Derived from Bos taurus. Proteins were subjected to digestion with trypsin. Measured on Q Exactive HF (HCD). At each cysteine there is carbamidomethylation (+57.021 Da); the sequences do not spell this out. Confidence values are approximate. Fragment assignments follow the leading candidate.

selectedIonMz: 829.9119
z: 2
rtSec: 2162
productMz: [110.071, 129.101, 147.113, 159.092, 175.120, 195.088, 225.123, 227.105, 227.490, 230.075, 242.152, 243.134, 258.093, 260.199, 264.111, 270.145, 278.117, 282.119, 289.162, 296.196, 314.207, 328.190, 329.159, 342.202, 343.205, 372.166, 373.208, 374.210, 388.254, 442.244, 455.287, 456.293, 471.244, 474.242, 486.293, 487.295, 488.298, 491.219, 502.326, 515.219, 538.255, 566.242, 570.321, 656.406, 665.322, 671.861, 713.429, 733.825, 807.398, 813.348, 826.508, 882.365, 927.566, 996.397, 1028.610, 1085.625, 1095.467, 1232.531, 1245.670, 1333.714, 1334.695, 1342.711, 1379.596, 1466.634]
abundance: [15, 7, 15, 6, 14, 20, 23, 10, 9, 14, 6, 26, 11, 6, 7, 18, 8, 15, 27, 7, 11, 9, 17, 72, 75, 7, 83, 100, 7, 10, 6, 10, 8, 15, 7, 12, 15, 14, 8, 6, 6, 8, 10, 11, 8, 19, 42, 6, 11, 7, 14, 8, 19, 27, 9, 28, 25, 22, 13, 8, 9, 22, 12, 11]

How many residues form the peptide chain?
A total of 16 residues.

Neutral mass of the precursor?
1657.809 Da, the result of (m/z minus 1.00728) times 2.

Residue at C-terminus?
The residue is arginine (R).

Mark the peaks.
y1 = 175.120, b2 = 230.075, y9-H2O²⁺ = 455.287, y6 = 656.406, y13²⁺ = 671.861, y7 = 713.429, y8 = 826.508, y9 = 927.566, y10 = 1028.610, y11 = 1085.625, y12 = 1245.670, y13 = 1342.711

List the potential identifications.
NDSPCGTTIGPILASR
Confidence: very strong, 99%
Alternatives: none in contention

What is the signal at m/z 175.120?
m/z 175.120 is y1: the last residue (R), charge 1+.

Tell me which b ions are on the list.
b2.

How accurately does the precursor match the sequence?
The m/z calculates to 829.9120, so the error is -0.1 ppm.